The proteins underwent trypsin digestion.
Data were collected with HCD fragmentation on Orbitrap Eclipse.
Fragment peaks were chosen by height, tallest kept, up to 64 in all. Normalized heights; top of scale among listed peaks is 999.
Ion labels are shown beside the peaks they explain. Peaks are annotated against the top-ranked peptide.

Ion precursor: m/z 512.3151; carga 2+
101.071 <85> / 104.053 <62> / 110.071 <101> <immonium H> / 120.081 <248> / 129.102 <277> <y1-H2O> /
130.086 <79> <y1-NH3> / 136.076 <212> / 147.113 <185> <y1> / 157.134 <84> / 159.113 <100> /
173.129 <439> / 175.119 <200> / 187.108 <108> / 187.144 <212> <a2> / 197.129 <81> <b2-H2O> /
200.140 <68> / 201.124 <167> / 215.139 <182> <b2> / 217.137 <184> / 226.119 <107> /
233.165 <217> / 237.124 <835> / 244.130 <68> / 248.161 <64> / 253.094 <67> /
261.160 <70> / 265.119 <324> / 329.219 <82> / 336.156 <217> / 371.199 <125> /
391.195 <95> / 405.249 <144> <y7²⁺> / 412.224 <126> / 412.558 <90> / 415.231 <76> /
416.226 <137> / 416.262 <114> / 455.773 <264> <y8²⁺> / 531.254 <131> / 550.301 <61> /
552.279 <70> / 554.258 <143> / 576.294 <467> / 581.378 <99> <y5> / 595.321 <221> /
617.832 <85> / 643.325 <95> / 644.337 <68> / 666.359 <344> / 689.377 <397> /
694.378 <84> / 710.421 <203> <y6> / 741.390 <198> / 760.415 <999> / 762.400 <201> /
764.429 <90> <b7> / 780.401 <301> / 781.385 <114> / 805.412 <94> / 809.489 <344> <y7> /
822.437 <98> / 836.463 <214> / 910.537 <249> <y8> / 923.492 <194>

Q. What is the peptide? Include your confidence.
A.
- ITVEHLAIK | secure